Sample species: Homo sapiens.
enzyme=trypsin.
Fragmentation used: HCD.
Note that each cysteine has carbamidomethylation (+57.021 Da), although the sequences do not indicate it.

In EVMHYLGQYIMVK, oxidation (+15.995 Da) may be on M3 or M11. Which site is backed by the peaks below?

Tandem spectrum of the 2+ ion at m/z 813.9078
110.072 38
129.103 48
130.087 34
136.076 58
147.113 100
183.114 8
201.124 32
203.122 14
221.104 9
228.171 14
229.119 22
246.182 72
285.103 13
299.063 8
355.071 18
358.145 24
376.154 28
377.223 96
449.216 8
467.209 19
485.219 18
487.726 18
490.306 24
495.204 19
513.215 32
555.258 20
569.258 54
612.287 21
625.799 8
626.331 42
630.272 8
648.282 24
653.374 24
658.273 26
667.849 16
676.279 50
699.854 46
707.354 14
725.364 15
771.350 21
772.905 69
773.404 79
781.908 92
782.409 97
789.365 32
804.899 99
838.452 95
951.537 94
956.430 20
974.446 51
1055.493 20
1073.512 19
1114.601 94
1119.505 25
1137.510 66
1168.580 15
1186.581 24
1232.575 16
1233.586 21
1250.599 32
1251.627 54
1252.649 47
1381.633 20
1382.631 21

site: M3 | peptide: EVM[+15.9949]HYLGQYIMVK. There is a fit between y3 at 377.223, y7 at 838.452 and y8 at 951.537 and M3, and none between y3 at 377.223, y7 at 838.452 and y8 at 951.537 and M11.

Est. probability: 99%
Peak annotations:
m/z 110.072: immonium H
m/z 129.103: y1-H2O
m/z 130.087: y1-NH3
m/z 136.076: immonium Y
m/z 147.113: y1
m/z 201.124: a2
m/z 228.171: y2-H2O
m/z 229.119: b2
m/z 246.182: y2
m/z 285.103: internal-M[+15.9949]H
m/z 358.145: b3-H2O
m/z 376.154: b3
m/z 377.223: y3
m/z 449.216: b4-CH4SO
m/z 485.219: a4
m/z 487.726: b8++
m/z 490.306: y4
m/z 495.204: b4-H2O
m/z 513.215: b4
m/z 569.258: b9++
m/z 625.799: b10++
m/z 626.331: y10++
m/z 648.282: a5
m/z 653.374: y5
m/z 658.273: b5-H2O
m/z 667.849: y11-CH4SO++
m/z 676.279: b5
m/z 699.854: y11++
m/z 725.364: b6-CH4SO
m/z 771.350: b6-H2O
m/z 781.908: parent-CH4SO++
m/z 782.409: parent-CH4SO++ iso1
m/z 789.365: b6
m/z 804.899: parent-H2O++
m/z 838.452: y7
m/z 951.537: y8
m/z 956.430: b8-H2O
m/z 974.446: b8
m/z 1073.512: b9-CH4SO
m/z 1114.601: y9
m/z 1119.505: b9-H2O
m/z 1137.510: b9
m/z 1232.575: b10-H2O
m/z 1233.586: b10-H2O iso1
m/z 1250.599: b10
m/z 1381.633: b11
m/z 1382.631: b11 iso1